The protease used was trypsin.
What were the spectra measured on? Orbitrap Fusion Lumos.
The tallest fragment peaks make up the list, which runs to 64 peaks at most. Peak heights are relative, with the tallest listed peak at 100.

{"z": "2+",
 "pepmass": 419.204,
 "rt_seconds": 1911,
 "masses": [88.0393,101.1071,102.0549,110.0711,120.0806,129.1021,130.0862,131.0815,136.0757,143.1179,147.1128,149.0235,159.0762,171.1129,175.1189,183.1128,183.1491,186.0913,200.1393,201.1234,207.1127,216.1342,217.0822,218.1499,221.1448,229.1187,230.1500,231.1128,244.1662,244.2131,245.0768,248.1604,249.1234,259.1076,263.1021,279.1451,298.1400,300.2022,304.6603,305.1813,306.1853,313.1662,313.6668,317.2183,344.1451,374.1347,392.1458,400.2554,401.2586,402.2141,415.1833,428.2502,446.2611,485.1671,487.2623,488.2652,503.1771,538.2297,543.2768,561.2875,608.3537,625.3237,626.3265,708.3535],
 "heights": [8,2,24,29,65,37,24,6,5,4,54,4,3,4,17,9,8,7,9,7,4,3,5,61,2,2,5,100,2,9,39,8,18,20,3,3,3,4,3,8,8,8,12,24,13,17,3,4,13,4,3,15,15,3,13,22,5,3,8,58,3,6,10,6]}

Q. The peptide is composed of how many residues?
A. It has 7 residues.

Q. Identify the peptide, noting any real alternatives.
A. EFDEVAK
Conf.: 0.99
Runners-up: none in contention

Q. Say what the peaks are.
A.
| m/z | ion |
|---|---|
| 88.04 | D immonium |
| 101.11 | K immonium |
| 102.05 | a1 |
| 120.08 | F immonium |
| 129.10 | y1-H2O |
| 130.09 | y1-NH3 |
| 143.12 | internal-VA-CO |
| 147.11 | y1 |
| 171.11 | internal-VA |
| 200.14 | y2-H2O |
| 201.12 | y2-NH3 |
| 217.08 | internal-DE-CO |
| 218.15 | y2 |
| 229.12 | internal-EV |
| 245.08 | internal-DE |
| 249.12 | a2 |
| 259.11 | b2-H2O |
| 263.10 | internal-FD |
| 317.22 | y3 |
| 344.15 | internal-DEV |
| 374.13 | b3-H2O |
| 392.15 | b3 |
| 415.18 | internal-DEVA |
| 428.25 | y4-H2O |
| 446.26 | y4 |
| 503.18 | b4-H2O |
| 543.28 | y5-H2O |
| 561.29 | y5 |
| 708.35 | y6 |